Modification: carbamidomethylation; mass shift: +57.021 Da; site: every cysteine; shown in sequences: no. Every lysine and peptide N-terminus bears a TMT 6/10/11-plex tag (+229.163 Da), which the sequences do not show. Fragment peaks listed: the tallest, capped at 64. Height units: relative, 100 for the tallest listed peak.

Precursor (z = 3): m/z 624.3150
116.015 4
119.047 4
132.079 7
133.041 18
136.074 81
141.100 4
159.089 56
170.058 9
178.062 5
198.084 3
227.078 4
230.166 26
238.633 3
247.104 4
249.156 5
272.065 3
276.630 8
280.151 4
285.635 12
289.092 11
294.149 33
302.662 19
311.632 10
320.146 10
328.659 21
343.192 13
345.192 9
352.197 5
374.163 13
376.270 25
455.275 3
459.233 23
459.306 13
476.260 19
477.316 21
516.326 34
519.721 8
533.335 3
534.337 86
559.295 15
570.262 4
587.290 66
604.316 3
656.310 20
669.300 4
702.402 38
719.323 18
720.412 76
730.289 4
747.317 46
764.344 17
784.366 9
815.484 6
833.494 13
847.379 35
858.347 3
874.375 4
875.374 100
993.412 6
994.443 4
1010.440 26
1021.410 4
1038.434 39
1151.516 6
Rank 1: DNQCQYIWGTK, 0.99
Modified residues: only the fixed ones | Precursor error: -11.6 ppm | Share of listed intensity explained: 75% | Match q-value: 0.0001 | From protein: Disintegrin and metalloproteinase domain-containing protein 23 (Adam23, Q9R1V7) | Protein positions: 605-615 | Protein's organism: Mus musculus | Measured neutral mass: 1869.923 Da | Order taken from the database: none
Ion assignments: 376.270 [y1]; 477.316 [y2]; 534.337 [y3]; 720.412 [y4]; 833.494 [y5]; 345.192 [b1]; 459.233 [b2]; 587.290 [b3]; 747.317 [b4]; 875.374 [b5]; 1038.434 [b6]; 1151.516 [b7]; 459.306 [y2-H2O]; 516.326 [y3-H2O]; 702.402 [y4-H2O]; 352.197 [y4-NH3++]; 815.484 [y5-H2O]; 570.262 [b3-NH3]; 730.289 [b4-NH3]; 858.347 [b5-NH3]; 1021.410 [b6-NH3]; 559.295 [a3]; 719.323 [a4]; 847.379 [a5]; 1010.440 [a6]; 289.092 [int. QC]; 133.041 [immonium C(cam)]; 136.074 [immonium Y]; 159.089 [immonium W]; 230.166 [whole tag]

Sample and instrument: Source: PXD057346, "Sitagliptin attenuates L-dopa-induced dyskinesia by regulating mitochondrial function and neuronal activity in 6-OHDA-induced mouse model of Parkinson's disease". Material from Mus musculus was analysed. Sample conditions: run type: fraction series; material: striatum; mixed conditions: vehicle + L-dopa and sitagliptin + L-dopa; fraction: fraction 01. The proteins were cleaved with trypsin. Data were collected with HCD fragmentation on Orbitrap Exploris 240.